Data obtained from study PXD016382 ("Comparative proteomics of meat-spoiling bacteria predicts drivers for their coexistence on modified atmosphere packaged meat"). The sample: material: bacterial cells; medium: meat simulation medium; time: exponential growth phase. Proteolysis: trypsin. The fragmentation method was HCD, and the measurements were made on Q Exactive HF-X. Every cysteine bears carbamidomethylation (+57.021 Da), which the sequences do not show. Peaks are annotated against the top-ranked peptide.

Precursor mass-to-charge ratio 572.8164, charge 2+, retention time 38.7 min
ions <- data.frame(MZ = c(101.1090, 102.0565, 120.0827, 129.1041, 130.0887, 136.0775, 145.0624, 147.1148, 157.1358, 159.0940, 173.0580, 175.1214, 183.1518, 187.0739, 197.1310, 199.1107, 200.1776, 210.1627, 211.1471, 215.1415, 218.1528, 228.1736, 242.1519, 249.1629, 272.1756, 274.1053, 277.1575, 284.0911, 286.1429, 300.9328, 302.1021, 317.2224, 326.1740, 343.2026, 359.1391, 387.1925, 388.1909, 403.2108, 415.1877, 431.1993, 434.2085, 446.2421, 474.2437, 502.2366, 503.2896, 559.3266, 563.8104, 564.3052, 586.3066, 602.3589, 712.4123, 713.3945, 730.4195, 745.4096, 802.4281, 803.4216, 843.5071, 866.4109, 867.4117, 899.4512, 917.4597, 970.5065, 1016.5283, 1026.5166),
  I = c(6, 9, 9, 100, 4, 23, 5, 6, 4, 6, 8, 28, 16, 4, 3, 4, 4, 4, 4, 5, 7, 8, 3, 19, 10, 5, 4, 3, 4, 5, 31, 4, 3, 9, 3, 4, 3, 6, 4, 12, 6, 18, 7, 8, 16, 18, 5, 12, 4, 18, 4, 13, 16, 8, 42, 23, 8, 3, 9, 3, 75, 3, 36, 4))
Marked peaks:
175.1214 → y1 +R
446.2421 → y4 +GVD
559.3266 → y5 +I
745.4096 → y6 +W
802.4281 → y7 +G
917.4597 → y8 +D
1016.5283 → y9 +V
228.1736 → b2 +KV
343.2026 → b3 +D
586.3066 → b5 +GW
970.5065 → b9
899.4512 → y8-H2O
210.1627 → b2-H2O
211.1471 → b2-NH3
326.1740 → b3-NH3
101.1090 → a1
200.1776 → a2
563.8104 → precursor-H2O++
564.3052 → precursor-NH3++
359.1391 → internal-DGW
159.0940 → W immonium
Putative peptide: KVDGWIGVDR (99%)
Elemental formula: C51H81N15O15
Intensity explained: 40%
Bonds covered: 7 of 9
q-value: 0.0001
Precursor neutral mass: 1143.618 Da
Stretches of unproven order: G7-D9